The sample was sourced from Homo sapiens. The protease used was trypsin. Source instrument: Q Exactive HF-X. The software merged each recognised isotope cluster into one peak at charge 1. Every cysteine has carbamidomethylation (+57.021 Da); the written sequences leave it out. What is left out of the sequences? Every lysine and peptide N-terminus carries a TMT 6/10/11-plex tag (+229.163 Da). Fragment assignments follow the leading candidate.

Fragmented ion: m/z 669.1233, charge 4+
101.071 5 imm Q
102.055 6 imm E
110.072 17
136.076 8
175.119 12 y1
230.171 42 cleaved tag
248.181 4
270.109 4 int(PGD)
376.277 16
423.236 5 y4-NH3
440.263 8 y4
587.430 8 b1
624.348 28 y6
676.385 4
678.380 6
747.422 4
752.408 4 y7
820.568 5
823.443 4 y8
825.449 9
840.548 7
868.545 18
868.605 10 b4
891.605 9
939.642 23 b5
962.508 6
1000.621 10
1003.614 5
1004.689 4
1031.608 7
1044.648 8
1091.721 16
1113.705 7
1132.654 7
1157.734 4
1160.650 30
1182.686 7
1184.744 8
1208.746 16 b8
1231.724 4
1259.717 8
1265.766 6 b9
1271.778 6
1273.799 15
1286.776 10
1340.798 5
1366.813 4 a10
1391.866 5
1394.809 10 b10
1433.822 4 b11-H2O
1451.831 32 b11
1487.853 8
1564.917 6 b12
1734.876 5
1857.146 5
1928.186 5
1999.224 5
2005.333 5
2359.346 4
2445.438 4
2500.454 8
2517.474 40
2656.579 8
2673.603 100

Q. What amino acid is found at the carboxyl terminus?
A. Arginine, i.e. R.

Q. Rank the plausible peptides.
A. KPLAAPGDGEGLGQTAQPSPPAR
ID confidence: near certain
Other contenders: -

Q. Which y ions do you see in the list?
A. y1, y4, y6, y7 and y8.